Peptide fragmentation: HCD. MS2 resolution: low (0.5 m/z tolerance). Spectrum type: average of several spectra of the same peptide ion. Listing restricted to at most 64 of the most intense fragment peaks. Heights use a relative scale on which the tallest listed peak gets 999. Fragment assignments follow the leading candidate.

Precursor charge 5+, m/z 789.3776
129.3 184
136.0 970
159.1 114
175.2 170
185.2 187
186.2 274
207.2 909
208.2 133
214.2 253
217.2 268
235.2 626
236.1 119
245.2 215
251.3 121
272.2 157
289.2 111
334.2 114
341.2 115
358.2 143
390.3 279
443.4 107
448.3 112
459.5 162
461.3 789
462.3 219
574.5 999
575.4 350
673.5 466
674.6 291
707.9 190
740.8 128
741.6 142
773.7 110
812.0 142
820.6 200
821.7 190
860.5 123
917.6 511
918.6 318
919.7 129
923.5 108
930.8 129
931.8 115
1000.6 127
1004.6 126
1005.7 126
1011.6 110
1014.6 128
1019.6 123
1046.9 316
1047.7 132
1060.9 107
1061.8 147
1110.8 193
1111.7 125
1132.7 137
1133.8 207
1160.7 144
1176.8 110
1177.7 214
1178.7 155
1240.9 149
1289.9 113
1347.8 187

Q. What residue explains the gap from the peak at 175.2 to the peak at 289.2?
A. The residue mass of asparagine (N) is 114.0, which matches the gap of 114.0.

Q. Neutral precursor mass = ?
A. 3941.852 Da = 5 × (m/z − 1.00728).

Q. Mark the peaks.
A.
mz,ion
175.2,y1 +R
289.2,y2 +N
390.3,y3 +T
461.3,y4 +A
574.5,y5 +I
673.5,y6 +V
820.6,y7 +F
917.6,y8 +P
459.5,y8²⁺
1046.9,y9 +E
1177.7,y10 +M
1347.8,y12 +AV
235.2,b2 +AY
334.2,b3 +V
448.3,b4 +N
272.2,y2-NH3
443.4,y4-H2O
217.2,b2-H2O
1289.9,b21-H2O²⁺
207.2,a2
136.0,immonium Y
159.1,immonium W
462.3,y4 iso1
575.4,y5 iso1
918.6,y8 iso1
1047.7,y9 iso1
1178.7,y10 iso1

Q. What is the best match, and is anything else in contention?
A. AYVNVNDYC(+57.02)WHQGISHWLNTHAVMEPFVIATNR (0.99)

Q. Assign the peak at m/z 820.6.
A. m/z 820.6: y7, the last 7 residues (FVIATNR), charge 1+.

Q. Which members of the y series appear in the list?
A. y1, y2, y3, y4, y5, y6, y7, y8, y9, y10 and y12.